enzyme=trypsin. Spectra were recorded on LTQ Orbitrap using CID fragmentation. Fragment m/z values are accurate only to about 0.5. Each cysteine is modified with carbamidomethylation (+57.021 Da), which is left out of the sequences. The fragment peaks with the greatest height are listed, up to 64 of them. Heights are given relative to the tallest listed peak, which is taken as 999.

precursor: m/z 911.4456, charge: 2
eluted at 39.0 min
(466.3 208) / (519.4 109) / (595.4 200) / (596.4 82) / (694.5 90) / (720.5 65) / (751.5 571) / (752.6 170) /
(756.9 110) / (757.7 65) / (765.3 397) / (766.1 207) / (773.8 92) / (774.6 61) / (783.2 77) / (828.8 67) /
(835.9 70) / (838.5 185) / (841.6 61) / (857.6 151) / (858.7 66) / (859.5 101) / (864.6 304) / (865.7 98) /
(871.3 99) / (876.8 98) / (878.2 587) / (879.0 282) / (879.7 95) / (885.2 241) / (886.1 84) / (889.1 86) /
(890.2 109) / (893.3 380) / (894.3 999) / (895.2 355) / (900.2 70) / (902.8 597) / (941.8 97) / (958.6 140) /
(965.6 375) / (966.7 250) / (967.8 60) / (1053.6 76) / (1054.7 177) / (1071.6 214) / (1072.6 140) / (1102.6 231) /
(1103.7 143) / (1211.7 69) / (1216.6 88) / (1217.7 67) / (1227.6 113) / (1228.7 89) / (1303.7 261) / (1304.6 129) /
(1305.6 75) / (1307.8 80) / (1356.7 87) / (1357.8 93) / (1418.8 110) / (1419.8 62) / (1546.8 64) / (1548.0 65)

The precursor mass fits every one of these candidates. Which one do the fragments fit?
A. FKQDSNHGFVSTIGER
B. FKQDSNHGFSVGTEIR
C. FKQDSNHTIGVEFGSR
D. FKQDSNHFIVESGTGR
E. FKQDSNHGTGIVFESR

Chosen: C (FKQDSNHTIGVEFGSR). Ion matches (b and y): 10 for A, 11 for B, 19 for C, 10 for D and 11 for E.

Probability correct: 99%
Peak annotations: 466.3 y4, 519.4 b4, 595.4 y5, 596.4 y5 iso1, 694.5 y6, 720.5 b6, 751.5 y7, 752.6 y7 iso1, 857.6 b7, 858.7 b7 iso1, 864.6 y8, 865.7 y8 iso1, 902.8 prec-H2O(2+), 958.6 b8, 965.6 y9, 966.7 y9 iso1, 1053.6 b9-H2O, 1071.6 b9, 1072.6 b9 iso1, 1102.6 y10, 1103.7 y10 iso1, 1216.6 y11, 1217.7 y11 iso1, 1227.6 b11, 1228.7 b11 iso1, 1303.7 y12, 1304.6 y12 iso1, 1356.7 b12, 1418.8 y13, 1419.8 y13 iso1, 1546.8 y14, 1548.0 y14 iso1